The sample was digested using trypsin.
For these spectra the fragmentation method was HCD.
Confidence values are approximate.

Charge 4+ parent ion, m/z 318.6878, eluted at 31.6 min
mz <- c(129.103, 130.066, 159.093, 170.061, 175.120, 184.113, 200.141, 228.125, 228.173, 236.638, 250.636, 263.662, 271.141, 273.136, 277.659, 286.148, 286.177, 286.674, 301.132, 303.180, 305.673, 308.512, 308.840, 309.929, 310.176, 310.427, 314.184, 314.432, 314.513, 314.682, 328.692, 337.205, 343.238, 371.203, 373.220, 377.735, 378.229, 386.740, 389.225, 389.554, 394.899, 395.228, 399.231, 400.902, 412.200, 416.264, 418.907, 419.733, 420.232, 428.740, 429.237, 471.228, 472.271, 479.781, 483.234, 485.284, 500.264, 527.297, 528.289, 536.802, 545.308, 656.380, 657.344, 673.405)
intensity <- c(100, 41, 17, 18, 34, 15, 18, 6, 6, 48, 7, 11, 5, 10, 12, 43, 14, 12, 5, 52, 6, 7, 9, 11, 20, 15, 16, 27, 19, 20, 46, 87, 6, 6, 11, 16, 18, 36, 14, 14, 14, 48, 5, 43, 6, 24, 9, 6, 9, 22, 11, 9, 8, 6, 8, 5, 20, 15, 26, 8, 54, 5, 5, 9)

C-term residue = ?
Arginine (R)

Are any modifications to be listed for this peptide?
No, there is none to report.

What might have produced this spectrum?
  AKNWVKELQR (99%)

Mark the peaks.
159.093 immonium W; 175.120 y1; 200.141 b2; 228.173 int VK; 250.636 b4^2; 273.136 int NW-CO; 301.132 int NW; 303.180 y2; 314.184 b3; 314.432 parent-NH3^4; 314.682 parent-NH3^4 M+1; 328.692 y5-NH3^2; 337.205 y5^2; 377.735 y6-H2O^2; 378.229 y6-NH3^2; 386.740 y6^2; 400.902 y9^3; 416.264 y3; 419.733 b7-H2O^2; 428.740 b7^2; 472.271 a4; 479.781 y7^2; 483.234 b4-NH3; 485.284 b8^2; 500.264 b4; 527.297 y4-H2O; 528.289 y8-NH3^2; 536.802 y8^2; 545.308 y4; 656.380 y5-NH3; 673.405 y5

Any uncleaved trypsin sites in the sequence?
Count: 2. Location: after K2 and K6.

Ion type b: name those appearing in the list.
b2, b3, b4, b7 and b8.

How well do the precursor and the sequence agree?
The theoretical value, m/z 318.6859, yields a relative error of +5.9 ppm.